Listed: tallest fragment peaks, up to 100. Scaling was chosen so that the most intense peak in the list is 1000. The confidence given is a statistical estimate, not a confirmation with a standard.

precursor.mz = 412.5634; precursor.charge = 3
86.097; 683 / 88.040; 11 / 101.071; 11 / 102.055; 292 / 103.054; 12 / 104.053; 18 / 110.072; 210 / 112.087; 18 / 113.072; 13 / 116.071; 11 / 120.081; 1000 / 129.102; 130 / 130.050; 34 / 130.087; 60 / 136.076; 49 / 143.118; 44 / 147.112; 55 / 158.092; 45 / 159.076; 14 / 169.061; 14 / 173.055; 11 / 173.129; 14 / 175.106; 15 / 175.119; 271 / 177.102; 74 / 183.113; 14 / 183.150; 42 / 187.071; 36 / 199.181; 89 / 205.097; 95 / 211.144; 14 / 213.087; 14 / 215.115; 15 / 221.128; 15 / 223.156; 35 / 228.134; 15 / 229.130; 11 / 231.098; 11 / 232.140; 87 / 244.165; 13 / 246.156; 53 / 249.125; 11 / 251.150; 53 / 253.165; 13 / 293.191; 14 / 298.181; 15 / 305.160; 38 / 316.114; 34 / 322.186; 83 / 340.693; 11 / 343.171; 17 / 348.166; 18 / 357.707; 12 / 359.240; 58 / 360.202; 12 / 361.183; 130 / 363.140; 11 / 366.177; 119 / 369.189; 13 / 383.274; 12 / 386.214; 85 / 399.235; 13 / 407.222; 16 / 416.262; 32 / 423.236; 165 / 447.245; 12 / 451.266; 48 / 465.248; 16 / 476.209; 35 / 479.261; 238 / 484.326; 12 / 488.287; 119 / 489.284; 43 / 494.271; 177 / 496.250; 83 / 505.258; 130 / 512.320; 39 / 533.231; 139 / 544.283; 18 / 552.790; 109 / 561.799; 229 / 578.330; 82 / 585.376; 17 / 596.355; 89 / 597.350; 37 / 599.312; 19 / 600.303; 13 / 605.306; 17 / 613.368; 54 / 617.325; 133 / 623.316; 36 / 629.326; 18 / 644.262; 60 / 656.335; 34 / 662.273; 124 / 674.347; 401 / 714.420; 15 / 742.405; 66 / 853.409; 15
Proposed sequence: LIRETEATFR
Assignment confidence: very strong
Modified residues: none
Elemental formula: C54H90N16O17
Bond coverage: 9 of 9
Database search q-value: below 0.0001
Species: Homo sapiens
Peak identities:
ion	m/z
y(1)	175.119
y(2)	322.186
y(3)	423.236
y(4)	494.271
y(5)	623.316
y(7)	853.409
y(8)(2+)	505.258
y(9)(2+)	561.799
b(3)	383.274
b(4)	512.320
b(5)	613.368
b(6)	742.405
y(1)-NH3	158.092
y(2)-NH3	305.160
y(5)-H2O	605.306
y(8)-H2O(2+)	496.250
y(9)-H2O(2+)	552.790
b(5)-H2O(2+)	298.181
a(2)	199.181
a(4)	484.326
a(5)	585.376
a(6)	714.420
internal ET-H2O	213.087
internal TF-CO	221.128
internal ET	231.098
internal TF	249.125
internal IRE	399.235
Imm-L/I	86.097
Imm-E	102.055
Imm-R-NH3	112.087
Imm-F	120.081

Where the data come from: Organisms in this study: Homo sapiens and Mus musculus. Sample conditions: strain: hiPSC-derived induced neurons; material: induced neurons; time: 3 weeks; extract: postsynaptic density fraction. Proteins were proteolysed with trypsin. Acquired on Q Exactive with HCD.